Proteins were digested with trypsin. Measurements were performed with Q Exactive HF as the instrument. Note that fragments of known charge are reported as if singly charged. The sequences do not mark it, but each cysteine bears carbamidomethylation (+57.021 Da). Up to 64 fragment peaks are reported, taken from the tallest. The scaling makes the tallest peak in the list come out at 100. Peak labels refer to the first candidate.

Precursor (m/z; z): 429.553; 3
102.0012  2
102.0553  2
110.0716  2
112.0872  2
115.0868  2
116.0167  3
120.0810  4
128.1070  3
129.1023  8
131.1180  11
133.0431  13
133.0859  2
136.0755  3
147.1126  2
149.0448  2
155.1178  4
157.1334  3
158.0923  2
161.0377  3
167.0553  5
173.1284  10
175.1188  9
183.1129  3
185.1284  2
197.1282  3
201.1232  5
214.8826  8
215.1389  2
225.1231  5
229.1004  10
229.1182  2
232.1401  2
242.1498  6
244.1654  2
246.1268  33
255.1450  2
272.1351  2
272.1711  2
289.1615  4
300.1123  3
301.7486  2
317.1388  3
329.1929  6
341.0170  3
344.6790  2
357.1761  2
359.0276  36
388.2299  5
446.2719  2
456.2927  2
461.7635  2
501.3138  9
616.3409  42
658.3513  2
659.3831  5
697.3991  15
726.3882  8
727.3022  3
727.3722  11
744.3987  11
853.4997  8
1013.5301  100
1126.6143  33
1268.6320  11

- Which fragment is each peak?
  175.1188 is y1 +R, 272.1711 is y2 +P, 329.1929 is y3 +G, 697.3991 is y7, 853.4997 is y8 +R, 1013.5301 is y9 +C, 1126.6143 is y10 +L, 158.0923 is y1-NH3, 255.1450 is y2-NH3, 727.3022 is b6-NH3, 133.0431 is a1, 246.1268 is a2, 197.1282 is LT-H2O internal, 215.1389 is LT internal, 317.1388 is CR internal, 112.0872 is R-NH3 immonium

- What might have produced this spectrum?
  CLCRPGLTGPR, secure

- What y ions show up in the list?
  y1, y2, y3, y7, y8, y9 and y10.

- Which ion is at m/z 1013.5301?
  The m/z 1013.5301 peak is y9, meaning the last 9 residues (CRPGLTGPR), charge 1+.

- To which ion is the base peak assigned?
  Ion y9 is the peak at m/z 1013.5301: the last 9 residues (CRPGLTGPR), charge 1+.